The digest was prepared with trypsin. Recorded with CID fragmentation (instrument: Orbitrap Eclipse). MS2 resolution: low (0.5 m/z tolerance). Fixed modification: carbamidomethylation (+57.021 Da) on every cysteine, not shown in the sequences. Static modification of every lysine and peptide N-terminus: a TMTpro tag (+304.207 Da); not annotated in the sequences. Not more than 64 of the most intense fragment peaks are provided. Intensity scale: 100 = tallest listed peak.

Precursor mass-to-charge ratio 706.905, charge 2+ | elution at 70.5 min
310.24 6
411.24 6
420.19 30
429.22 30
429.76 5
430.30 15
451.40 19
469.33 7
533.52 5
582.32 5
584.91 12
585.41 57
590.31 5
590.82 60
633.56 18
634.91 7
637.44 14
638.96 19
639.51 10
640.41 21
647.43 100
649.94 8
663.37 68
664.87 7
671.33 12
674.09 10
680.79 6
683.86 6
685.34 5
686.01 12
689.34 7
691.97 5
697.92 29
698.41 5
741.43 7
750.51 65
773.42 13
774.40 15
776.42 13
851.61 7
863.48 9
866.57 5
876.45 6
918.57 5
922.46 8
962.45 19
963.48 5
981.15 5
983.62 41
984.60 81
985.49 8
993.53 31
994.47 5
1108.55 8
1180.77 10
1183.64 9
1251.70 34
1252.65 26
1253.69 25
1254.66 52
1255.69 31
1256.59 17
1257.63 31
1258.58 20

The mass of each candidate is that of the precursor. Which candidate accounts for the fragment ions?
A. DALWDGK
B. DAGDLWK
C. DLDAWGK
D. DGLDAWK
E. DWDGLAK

DAGDLWK, option B. Looking at matched b and y ions, we get 5 for A, 9 for B, 5 for C, 7 for D and 5 for E.

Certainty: high, 95%
Fragment matches: b1 (420.19), y1 (451.40), y2 (637.44), b4 (663.37), p-H2O++ (697.92), y3 (750.51), b5 (776.42), y5 (922.46), b6 (962.45), b6 M+1 (963.48), y6 (993.53), y6 M+1 (994.47)